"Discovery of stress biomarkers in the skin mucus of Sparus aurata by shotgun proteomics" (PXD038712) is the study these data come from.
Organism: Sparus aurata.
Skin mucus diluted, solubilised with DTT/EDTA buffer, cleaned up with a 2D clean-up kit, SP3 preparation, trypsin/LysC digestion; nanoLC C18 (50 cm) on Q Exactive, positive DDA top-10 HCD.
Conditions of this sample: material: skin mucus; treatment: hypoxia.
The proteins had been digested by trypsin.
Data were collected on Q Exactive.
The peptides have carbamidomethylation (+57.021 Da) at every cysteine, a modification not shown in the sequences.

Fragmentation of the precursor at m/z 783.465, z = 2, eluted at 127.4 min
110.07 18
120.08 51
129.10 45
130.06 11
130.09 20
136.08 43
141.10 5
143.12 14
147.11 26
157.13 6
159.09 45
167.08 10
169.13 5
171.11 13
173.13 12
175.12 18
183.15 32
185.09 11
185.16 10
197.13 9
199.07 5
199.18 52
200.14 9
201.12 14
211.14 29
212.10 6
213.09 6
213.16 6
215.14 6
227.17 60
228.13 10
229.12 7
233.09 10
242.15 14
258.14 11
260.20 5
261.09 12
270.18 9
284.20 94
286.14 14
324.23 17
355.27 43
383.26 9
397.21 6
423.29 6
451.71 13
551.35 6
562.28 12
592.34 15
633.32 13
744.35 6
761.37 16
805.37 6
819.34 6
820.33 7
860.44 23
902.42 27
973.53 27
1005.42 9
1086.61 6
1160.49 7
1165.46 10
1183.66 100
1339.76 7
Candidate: LLGVPIIVQASQAEK
Est. probability: 0.99
Modified residues: none
Chemical formula: C71H124N18O21
Share of listed intensity explained: 65%
Backbone bonds with an ion: 10 of 14
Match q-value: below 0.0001
Ion assignments: 147.11 y1, 562.28 y5, 633.32 y6, 761.37 y7, 860.44 y8, 973.53 y9, 1086.61 y10, 1183.66 y11, 592.34 y11^2, 1339.76 y13, 227.17 b2, 284.20 b3, 383.26 b4, 129.10 y1-H2O, 130.09 y1-NH3, 258.14 y2-H2O, 744.35 y7-NH3, 199.18 a2, 355.27 a4, 143.12 internal LG-CO, 169.13 internal VP-CO, 171.11 internal LG, 183.15 internal PI-CO, 185.16 internal IV-CO, 197.13 internal VP, 200.14 internal VQ-CO, 211.14 internal PI, 213.16 internal IV, 228.13 internal VQ, 270.18 internal LGV, 324.23 internal PII, 423.29 internal VPII, 551.35 internal PIIVQ